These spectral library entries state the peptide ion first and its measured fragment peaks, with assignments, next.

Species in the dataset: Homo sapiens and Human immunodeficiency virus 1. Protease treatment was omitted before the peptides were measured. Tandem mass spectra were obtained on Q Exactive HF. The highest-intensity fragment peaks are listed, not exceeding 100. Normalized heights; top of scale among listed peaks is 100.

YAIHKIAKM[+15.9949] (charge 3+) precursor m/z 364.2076
79.02	5	?
84.04	3	?
84.08	11	immonium K-NH3
86.10	25	immonium L/I
91.05	5	?
101.07	2	?
104.05	9	immonium M
104.07	8	?
110.07	19	immonium H
115.09	3	?
116.07	2	?
119.05	9	?
120.08	16	?
122.08	4	?
128.11	3	?
129.10	28	?
131.02	1	?
136.08	100	immonium Y
143.08	2	?
143.12	2	?
147.04	4	?
152.06	5	?
156.08	8	?
157.13	5	AI-CO internal
166.06	2	?
171.11	2	?
173.13	7	?
181.10	3	?
182.08	5	?
185.09	1	?
185.13	1	AI internal
191.12	2	?
199.11	2	?
200.14	7	AK internal
201.07	2	?
201.12	5	?
207.11	12	a2+
209.09	1	?
214.12	3	?
227.10	1	?
229.06	1	?
230.15	1	y2-CH4SO+
234.12	1	b4-H2O++
235.11	3	b2+
235.14	9	?
246.09	3	?
251.15	4	IH internal
263.14	3	?
266.16	3	HK internal
267.11	2	?
283.13	1	?
285.12	2	?
294.15	2	y2+
301.19	2	y3-CH4SO+
304.18	1	?
322.19	4	AIH internal
329.10	3	?
331.10	8	?
340.22	2	?
379.24	2	IHK internal
397.20	1	?
432.28	2	?
437.22	2	?
439.23	3	?
441.32	1	KIAK internal
450.28	2	AIHK internal
450.73	1	?
478.27	3	y4+
481.24	7	?
542.37	1	y5-CH4SO+
562.26	2	?
563.37	2	?
578.38	4	?
586.29	1	?
606.36	8	y5+
650.33	1	?
666.32	3	?
679.42	1	y6-CH4SO+
692.34	21	?
727.39	3	?
733.36	1	?
743.42	18	y6+
767.37	1	?
775.37	1	?
793.38	5	?
856.51	6	y7+
927.54	13	y8+
932.50	1	?
980.58	2	?
998.59	3	?
1089.51	3	?
Match confidence: 0.99

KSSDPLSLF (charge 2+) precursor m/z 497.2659
69.03	7	?
70.07	17	immonium P
71.05	3	?
72.08	20	?
73.06	20	?
74.06	3	?
75.04	30	?
84.08	19	immonium K-NH3
86.10	100	immonium L/I
87.04	4	?
93.05	2	?
104.07	3	?
113.06	21	?
120.08	44	immonium F
122.08	2	?
129.05	4	?
129.09	22	?
129.10	23	?
131.07	45	?
132.10	13	?
136.08	4	?
143.12	3	?
147.10	47	?
149.08	18	?
166.09	47	y1+
167.08	3	?
171.11	5	?
173.13	8	?
175.05	2	?
182.08	2	?
183.15	4	?
184.07	5	?
185.12	30	?
187.10	13	?
201.12	10	?
203.13	27	?
205.11	8	?
207.10	2	?
211.14	4	?
219.13	5	?
221.14	13	?
223.12	4	?
226.16	2	?
228.17	2	?
231.17	2	?
238.12	2	?
240.13	2	?
245.19	3	?
256.13	2	?
259.15	9	?
272.07	1	?
277.16	5	?
279.17	10	y2+
280.17	1	PLS-H2O internal
294.18	4	?
295.18	2	?
298.18	3	PLS internal
310.21	3	?
319.11	1	?
323.21	1	?
341.22	1	?
351.20	1	?
351.73	2	?
352.23	2	?
393.13	4	?
393.25	1	?
400.18	1	b4-H2O+
418.19	7	b4+
487.21	1	?
492.19	4	?
492.32	2	?
494.19	1	?
500.31	3	?
505.23	1	?
515.25	3	b5+
553.25	2	?
618.31	1	?
628.33	5	b6+
697.35	16	b7-H2O+
703.46	2	?
715.36	11	b7+
748.32	2	?
810.44	3	b8-H2O+
828.45	6	b8+
829.38	2	?
928.44	1	?
992.44	2	?
993.63	1	?
Match confidence: 0.99

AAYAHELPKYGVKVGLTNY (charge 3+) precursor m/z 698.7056
149.08	5	?
165.05	12	?
166.09	6	?
171.11	5	GL internal
182.08	28	y1+
185.09	6	?
187.11	8	?
201.12	11	?
203.10	5	?
216.10	7	TN internal
226.12	4	?
226.16	19	PK internal
246.16	5	?
261.12	5	?
262.07	7	?
267.11	6	HE internal
279.10	12	y2-NH3+
283.13	10	?
284.16	17	?
296.12	14	y2+
297.16	5	?
298.18	37	?
306.15	20	b3+
316.19	27	?
338.15	6	AHE internal
351.20	6	?
362.18	4	HEL-H2O internal
368.19	4	?
377.18	5	b4+
380.19	7	HEL internal
387.26	6	?
415.26	10	?
416.26	14	?
451.23	6	AHEL internal
481.28	6	?
486.25	9	a5+
497.27	8	?
499.29	31	?
501.21	6	YAHE internal
514.24	14	b5+
517.31	8	?
545.31	6	PKYGV internal
550.30	4	?
568.31	10	?
614.29	15	?
643.28	38	b6+
680.37	5	?
685.33	5	?
717.43	4	?
728.37	12	a7+
756.37	87	b7+
759.34	8	?
794.44	12	y7+
853.42	8	b8+
858.44	9	?
870.45	4	?
893.51	5	y8+
933.51	9	y9-NH3+
942.58	7	?
950.53	27	y9+
965.40	4	?
981.52	10	b9+
1028.54	19	?
1043.63	11	?
1113.60	29	y10+
1116.59	7	a10+
1122.57	8	?
1126.57	11	b10-H2O+
1144.58	13	b10+
1158.66	10	?
1159.57	5	?
1300.67	8	b12+
1316.73	13	?
1338.75	26	y12+
1451.83	4	y13+
1509.82	5	b14-H2O+
1527.83	12	b14+
1536.84	6	?
1555.86	5	?
1580.87	7	y14+
1584.85	7	b15+
1656.91	5	?
1669.95	4	a16+
1697.94	24	b16+
1700.91	6	y15-NH3+
1717.94	30	y15+
1770.94	10	y16-H2O+
1780.85	10	?
1780.98	10	b17-H2O+
1788.97	23	y16+
1798.99	26	b17+
1808.84	27	?
1895.01	9	b18-H2O+
1896.00	14	b18-NH3+
1913.02	100	b18+
1915.02	5	?
1931.04	6	?
1952.03	30	y17+
2049.08	23	?
2094.10	61	parent+
Match confidence: 0.99

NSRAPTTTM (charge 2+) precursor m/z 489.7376
70.07	45	immonium P
72.08	32	?
74.06	68	immonium T
79.02	4	?
84.04	8	?
84.08	69	?
86.10	14	?
88.04	7	?
101.07	3	?
101.11	5	?
104.05	30	immonium M
104.07	7	?
110.07	24	?
120.08	6	?
122.08	4	?
129.10	67	?
130.09	4	?
133.03	14	?
136.08	9	?
139.09	4	?
141.10	4	?
143.12	4	?
147.11	4	?
150.06	100	y1+
155.12	7	?
156.08	13	?
157.10	7	?
169.10	4	?
171.11	4	?
173.10	11	?
175.11	6	?
181.10	3	?
183.15	6	?
185.09	14	?
190.05	9	?
202.08	3	b2+
203.10	17	?
205.10	5	?
211.14	2	?
214.76	5	?
225.13	5	?
226.16	5	?
228.17	4	?
233.10	7	y2-H2O+
251.11	76	y2+
281.20	3	?
290.12	6	?
291.65	3	?
299.21	5	?
314.16	3	b6++
316.13	18	?
331.10	8	?
333.16	5	?
334.14	3	y3-H2O+
346.68	8	?
347.17	9	?
358.18	11	b3+
383.20	6	?
384.19	3	?
388.20	4	?
397.20	10	?
397.69	3	?
401.23	3	a4+
429.22	15	b4+
430.82	16	?
436.25	3	?
505.25	4	?
513.34	6	?
544.25	9	?
583.29	6	?
591.26	3	?
599.33	7	a6+
609.31	11	b6-H2O+
610.29	4	b6-NH3+
627.32	33	b6+
666.33	5	?
675.32	9	?
681.43	16	?
684.34	11	?
686.32	3	?
700.37	10	a7+
710.36	35	b7-H2O+
728.37	30	b7+
734.45	3	?
748.37	6	?
752.47	20	?
776.37	7	?
785.39	9	?
801.42	5	a8+
811.40	23	b8-H2O+
829.42	13	b8+
830.46	4	?
851.53	7	?
858.64	4	?
916.43	4	?
924.43	6	?
942.45	41	?
977.63	7	?
978.58	8	?
979.63	21	?
Match confidence: 0.99